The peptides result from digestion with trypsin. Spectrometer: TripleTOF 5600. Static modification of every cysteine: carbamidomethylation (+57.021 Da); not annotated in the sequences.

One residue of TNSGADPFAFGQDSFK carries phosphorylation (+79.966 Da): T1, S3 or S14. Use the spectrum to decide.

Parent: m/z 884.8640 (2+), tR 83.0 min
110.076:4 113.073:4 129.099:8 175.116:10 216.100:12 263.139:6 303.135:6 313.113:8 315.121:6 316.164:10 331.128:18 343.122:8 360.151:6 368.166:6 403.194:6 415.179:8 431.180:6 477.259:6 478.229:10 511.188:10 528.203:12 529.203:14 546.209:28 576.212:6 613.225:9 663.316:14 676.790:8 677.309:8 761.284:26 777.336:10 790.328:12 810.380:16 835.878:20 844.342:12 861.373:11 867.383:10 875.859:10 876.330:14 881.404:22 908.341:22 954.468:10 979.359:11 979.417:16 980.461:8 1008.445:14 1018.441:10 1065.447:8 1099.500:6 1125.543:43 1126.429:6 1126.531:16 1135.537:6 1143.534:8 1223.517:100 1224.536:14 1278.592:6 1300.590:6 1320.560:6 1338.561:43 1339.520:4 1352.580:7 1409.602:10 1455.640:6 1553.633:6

The peptide is TNSGADPFAFGQDS[Phospho]FK; the site is S14. b6 at 546.209, y10 at 1223.517 and y11 at 1338.561 can be matched with the modification on S14, but not with it on S3. Agreement with b6 at 546.209, y10 at 1223.517 and y11 at 1338.561 is found for S14 but not for T1.

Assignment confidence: 0.99
Peak assignments: 576.212 y4, 761.284 y6, 908.341 y7, 1223.517 y10, 1338.561 y11, 1409.602 y12, 1553.633 y14, 216.100 b2, 303.135 b3, 360.151 b4, 546.209 b6, 790.328 b8, 861.373 b9, 1008.445 b10, 1065.447 b11, 478.229 y4-H3PO4, 663.316 y6-H3PO4, 810.380 y7-H3PO4, 881.404 y8-H3PO4, 1125.543 y10-H3PO4, 1455.640 y14-H3PO4, 343.122 b4-NH3, 528.203 b6-H2O, 844.342 b9-NH3, 835.878 p-H3PO4++, 875.859 p-H2O++, 316.164 PFA internal, 331.128 SGAD internal